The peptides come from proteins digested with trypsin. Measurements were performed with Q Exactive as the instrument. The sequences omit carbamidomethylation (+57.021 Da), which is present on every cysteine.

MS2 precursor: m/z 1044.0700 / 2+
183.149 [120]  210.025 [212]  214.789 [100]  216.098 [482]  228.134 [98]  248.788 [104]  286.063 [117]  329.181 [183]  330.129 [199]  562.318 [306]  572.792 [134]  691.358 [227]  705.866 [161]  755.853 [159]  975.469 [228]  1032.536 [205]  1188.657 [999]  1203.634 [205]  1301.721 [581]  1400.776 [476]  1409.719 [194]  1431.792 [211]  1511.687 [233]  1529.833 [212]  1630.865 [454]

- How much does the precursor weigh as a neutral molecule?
  Subtract 1.00728 from the m/z and multiply the result by 2: 2086.125 Da.

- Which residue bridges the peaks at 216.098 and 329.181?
  The match is leucine or isoleucine (L/I): gap 113.083, residue mass 113.084.

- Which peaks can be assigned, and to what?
  y5 at 562.318, y6 +E at 691.358, y9 +DLI at 1032.536, y11 +GV at 1188.657, y12 +I at 1301.721, y13 +V at 1400.776, y14 +E at 1529.833, y15 +T at 1630.865, b2 +SQ at 216.098, b3 +L at 329.181, int(VQ) at 228.134

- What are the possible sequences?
  SQLQTEVIGVDLIETVQSK
Est. probability: 0.99

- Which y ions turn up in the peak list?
  y5, y6, y9, y11, y12, y13, y14 and y15.